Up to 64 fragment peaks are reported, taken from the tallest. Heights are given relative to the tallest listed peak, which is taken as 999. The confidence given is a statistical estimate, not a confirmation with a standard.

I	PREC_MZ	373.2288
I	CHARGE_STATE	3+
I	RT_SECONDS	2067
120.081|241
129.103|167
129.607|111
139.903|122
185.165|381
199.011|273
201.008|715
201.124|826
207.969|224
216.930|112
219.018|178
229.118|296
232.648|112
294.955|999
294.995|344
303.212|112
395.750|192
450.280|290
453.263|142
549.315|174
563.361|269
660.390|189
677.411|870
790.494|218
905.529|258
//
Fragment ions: 303.212: y2 +RK, 450.280: y3 +F, 563.361: y4 +L, 677.411: y5 +N, 790.494: y6 +I, 395.750: y6^2, 905.529: y7 +D, 453.263: y7^2, 129.103: y1-H2O, 660.390: y5-NH3, 185.165: a2, 201.124: internal LD-CO, 229.118: internal LD, 120.081: imm F
Candidates, best first:
#1 VLDINLFRK (0.70)
#2 VIDINLFRK (0.25)
Measured neutral mass: 1116.665 Da

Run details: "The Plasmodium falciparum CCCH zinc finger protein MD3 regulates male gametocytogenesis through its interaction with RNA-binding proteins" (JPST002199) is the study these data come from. BioID proximity labelling in gametocytes, streptavidin enrichment of biotinylated proteins, then LC-MS/MS proteomics. The sample: organism: Plasmodium falciparum. Cleaved with trypsin. Fragmented by HCD.